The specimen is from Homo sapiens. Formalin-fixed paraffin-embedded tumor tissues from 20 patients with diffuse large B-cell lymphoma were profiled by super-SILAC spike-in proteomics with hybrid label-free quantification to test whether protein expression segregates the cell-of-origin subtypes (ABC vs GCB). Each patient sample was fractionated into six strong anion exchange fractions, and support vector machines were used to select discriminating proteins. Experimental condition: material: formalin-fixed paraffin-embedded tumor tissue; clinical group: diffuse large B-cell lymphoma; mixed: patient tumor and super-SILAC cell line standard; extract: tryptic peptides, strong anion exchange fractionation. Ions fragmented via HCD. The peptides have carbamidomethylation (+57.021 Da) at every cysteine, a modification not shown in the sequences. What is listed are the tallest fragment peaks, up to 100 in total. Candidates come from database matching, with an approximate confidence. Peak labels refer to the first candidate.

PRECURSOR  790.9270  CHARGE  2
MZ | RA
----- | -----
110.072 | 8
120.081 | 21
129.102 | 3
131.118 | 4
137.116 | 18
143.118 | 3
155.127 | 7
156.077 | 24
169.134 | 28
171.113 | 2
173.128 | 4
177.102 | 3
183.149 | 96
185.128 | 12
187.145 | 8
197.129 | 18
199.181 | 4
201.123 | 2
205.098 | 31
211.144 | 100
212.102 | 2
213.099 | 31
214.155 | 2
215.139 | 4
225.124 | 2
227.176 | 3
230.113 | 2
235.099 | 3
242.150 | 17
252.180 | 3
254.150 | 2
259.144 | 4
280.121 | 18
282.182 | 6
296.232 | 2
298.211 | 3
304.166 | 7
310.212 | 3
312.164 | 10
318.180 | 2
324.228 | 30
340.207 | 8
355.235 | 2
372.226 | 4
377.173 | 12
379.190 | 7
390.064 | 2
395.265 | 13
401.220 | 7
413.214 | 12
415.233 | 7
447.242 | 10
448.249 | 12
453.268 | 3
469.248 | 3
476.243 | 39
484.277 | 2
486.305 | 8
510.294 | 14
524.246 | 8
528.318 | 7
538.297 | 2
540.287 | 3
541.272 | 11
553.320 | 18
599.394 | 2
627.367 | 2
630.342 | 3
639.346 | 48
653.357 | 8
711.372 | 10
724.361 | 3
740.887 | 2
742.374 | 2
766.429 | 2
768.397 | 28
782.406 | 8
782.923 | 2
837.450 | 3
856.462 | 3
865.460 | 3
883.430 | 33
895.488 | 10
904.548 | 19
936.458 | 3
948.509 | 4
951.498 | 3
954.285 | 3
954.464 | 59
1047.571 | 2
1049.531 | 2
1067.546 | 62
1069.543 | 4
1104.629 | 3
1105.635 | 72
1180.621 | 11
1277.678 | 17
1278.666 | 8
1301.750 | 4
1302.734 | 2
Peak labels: 156.077 = y1 +H | 213.099 = y2 +G | 312.164 = y3 +V | 413.214 = y4 +T | 541.272 = y5 +Q | 711.372 = y7 +GI | 768.397 = y8 +G | 883.430 = y9 +D | 954.464 = y10 +A | 1067.546 = y11 +I | 1180.621 = y12 +I | 1277.678 = y13 +P | 639.346 = y13^2 | 205.098 = b2 +FG | 304.166 = b3 +V | 401.220 = b4 +P | 524.246 = y5-17 | 936.458 = y10-18 | 1049.531 = y11-18 | 630.342 = y13-18^2 | 177.102 = a2 | 782.406 = prec-17^2 | 254.150 = int GVP | 298.211 = int IIA | 310.212 = int VPI | 324.228 = int PII | 395.265 = int PIIA | 510.294 = int PIIAD | 110.072 = imm(H) | 120.081 = imm(F)
Possible sequences:
1) FGVPIIADGGIQTVGH (99%)
Molecular formula: C72H113N19O21; Theoretical neutral mass: 1579.8358 Da; Precursor mass error: +2.3 ppm; Explained intensity: 43%; Cleavages seen: 13 of 15; Protein match: Inosine-5'-monophosphate dehydrogenase 1 (IMPDH1, P20839); Position in protein: 357-372; Organism: Homo sapiens